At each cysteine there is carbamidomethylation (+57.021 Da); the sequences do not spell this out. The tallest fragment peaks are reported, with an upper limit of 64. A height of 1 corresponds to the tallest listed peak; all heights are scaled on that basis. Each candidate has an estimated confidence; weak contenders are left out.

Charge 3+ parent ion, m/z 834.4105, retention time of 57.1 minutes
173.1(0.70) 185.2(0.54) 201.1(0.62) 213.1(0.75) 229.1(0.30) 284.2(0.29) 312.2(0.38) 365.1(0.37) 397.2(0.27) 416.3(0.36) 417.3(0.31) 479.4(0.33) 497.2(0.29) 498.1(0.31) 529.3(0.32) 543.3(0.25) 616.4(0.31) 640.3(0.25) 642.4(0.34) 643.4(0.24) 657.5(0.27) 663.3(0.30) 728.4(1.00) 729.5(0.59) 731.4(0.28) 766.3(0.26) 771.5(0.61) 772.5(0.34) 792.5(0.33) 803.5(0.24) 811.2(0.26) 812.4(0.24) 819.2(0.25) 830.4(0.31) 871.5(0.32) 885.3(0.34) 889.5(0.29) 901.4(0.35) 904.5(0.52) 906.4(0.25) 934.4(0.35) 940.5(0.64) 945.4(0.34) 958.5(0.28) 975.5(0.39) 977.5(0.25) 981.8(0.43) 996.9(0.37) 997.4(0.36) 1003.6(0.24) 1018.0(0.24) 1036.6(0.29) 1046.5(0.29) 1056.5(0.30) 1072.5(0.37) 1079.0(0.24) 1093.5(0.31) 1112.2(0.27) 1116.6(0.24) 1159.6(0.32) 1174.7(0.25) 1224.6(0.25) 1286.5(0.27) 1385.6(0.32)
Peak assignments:
a2	185.2
b2	213.1
a3	284.2
y2 or b3	312.2
y6	728.4
y6 isotope	729.5
b15^2	830.4
y8	940.5
b9	1003.6
b19^2	1046.5
b10	1116.6
y11	1286.5
y12	1385.6
Likeliest peptide: IVVQIDGDYIVACDPDPGYVHR - high, 90%
Modified residues: only the fixed ones; Precursor error: +1.6 ppm; Backbone bonds with an ion: 8 of 21; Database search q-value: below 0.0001; Source protein: NADH dehydrogenase (Quinone) (Nmar_0279, A9A347); Residues: 35-56; Species: Nitrosopumilus maritimus; Order not fixed by the main ion series: I1-V2, V3-Y9, A12-D14, P17-Y19, V20-R22

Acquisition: The material is from Nitrosopumilus maritimus SCM1. Sample details: strain: SCM1; material: whole cells; medium: trace metal clean medium with 1 mM ammonia. The digestion used trypsin. Recorded on Orbitrap Fusion. Expect fragment mass errors of up to 0.5 m/z.